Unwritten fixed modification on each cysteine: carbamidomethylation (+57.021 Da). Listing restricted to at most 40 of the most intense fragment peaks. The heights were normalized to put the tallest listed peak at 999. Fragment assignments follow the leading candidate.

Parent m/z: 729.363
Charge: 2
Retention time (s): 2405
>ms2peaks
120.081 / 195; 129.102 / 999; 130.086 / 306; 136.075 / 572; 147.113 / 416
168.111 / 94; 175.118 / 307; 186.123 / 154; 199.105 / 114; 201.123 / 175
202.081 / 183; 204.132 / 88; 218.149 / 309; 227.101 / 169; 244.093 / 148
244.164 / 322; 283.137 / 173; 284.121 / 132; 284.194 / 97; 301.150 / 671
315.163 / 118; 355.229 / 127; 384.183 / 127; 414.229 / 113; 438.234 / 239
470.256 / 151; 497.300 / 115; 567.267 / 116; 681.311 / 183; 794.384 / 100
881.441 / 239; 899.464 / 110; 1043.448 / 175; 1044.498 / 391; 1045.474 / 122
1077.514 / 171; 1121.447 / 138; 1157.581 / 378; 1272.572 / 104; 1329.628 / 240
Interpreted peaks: 147.11 -> y1, 218.15 -> y2, 438.23 -> y4, 681.31 -> y6, 881.44 -> y8, 1044.50 -> y9, 1157.58 -> y10, 1329.63 -> y12, 186.12 -> b2, 301.15 -> b3, 414.23 -> b4, 1077.51 -> b10, 129.10 -> y1-H2O, 130.09 -> y1-NH3, 201.12 -> y2-NH3, 168.11 -> b2-H2O, 283.14 -> b3-H2O, 284.12 -> b3-NH3, 244.09 -> int(NE), 315.16 -> int(SLN), 136.08 -> imm Y
Proposed sequence: KGN[+0.9840]IYSLNEGYAK
Confidence in the match: high
Not ruled out: n/a
Molecular formula: C65H100N16O22; Monoisotopic mass: 1456.7198 Da; Matched intensity: 69%; Backbone bonds with an ion: 10 of 12; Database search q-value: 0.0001; Observed mass: 1456.711 Da; Order taken from the database: S6-L7, N8-E9

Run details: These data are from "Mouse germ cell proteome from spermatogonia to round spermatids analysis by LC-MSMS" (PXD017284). The sample derives from Mus musculus. Experimental condition: material: male germ cells; time: round spermatids; fraction: fraction 1. Cleavage enzyme: trypsin. MS instrument: Q Exactive HF | fragmentation: HCD.